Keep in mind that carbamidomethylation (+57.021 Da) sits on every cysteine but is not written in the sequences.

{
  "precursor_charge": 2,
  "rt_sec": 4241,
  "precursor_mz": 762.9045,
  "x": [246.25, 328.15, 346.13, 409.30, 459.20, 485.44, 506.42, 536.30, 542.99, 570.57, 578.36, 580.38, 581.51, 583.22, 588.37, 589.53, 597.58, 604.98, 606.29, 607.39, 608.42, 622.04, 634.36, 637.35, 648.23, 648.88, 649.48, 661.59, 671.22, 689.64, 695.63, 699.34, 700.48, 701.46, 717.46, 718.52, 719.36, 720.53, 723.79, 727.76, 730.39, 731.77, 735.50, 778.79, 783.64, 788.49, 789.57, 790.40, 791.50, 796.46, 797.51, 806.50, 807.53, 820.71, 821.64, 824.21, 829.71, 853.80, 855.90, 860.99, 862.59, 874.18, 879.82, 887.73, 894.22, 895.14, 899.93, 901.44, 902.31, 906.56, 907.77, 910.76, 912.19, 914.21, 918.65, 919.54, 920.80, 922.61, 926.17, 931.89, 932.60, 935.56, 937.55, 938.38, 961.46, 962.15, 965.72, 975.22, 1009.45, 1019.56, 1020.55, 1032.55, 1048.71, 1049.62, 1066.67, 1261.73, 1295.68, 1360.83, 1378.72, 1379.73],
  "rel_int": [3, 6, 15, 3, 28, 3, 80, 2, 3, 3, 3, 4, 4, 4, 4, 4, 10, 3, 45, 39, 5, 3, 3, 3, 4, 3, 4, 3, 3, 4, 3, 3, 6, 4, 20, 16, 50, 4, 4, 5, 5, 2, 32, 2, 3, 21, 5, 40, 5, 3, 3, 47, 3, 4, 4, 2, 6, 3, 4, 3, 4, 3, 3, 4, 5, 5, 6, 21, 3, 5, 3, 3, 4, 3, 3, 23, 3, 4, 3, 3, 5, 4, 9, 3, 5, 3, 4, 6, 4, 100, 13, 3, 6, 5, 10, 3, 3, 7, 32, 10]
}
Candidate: (ac)-SSELFIAQTPYVK (prob. 99%)
PTMs: acetylation on the N-terminus
Chemical formula: C71H109N15O22
Calculated mass: 1523.7872 Da
Precursor error: +4.8 ppm
Intensity explained: 71%
Bond coverage: 10 of 12
Source protein: Beta-1,3-glucan phosphorylase (LDP1, A0A8D4WZD9)
Position in protein: 2-14
Order not shown by the fragments: S1-E3
Identified fragments: 1019.56: b9+ | 506.42: y4+ | 719.36: b6+ | 806.50: y7+ | 606.29: b5+ | 790.40: b7+ | 607.39: y5+ | 735.50: y6+ | 1378.72: b12+ | 459.20: b4+ | 919.54: y8+ | 788.49: y7-H2O+ | 901.44: b8-NH3+ | 717.46: y6-H2O+ | 346.13: b3+ | 1020.55: b9+ isotope | 1379.73: b12+ isotope | 1066.67: y9+ | 328.15: b3-H2O+ | 1048.71: y9-H2O+ | 789.57: y7-H2O+ isotope | 791.50: b7+ isotope | 608.42: y5+ isotope | 720.53: b6+ isotope | 588.37: b5-H2O+ | 578.36: a5+ | 902.31: b8-NH3+ isotope | 246.25: y2+ | 807.53: y7+ isotope | 409.30: y3+ | 1261.73: b11-H2O+

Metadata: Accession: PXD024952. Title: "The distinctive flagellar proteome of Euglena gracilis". Sample organism: Euglena gracilis. Conditions of this sample: strain: Z1; medium: Hutner's medium; material: flagellar fraction. Digestion was done with trypsin. Precursors were fragmented using CID; instrument: LTQ Orbitrap Velos. Fragment tolerance: 0.5 m/z.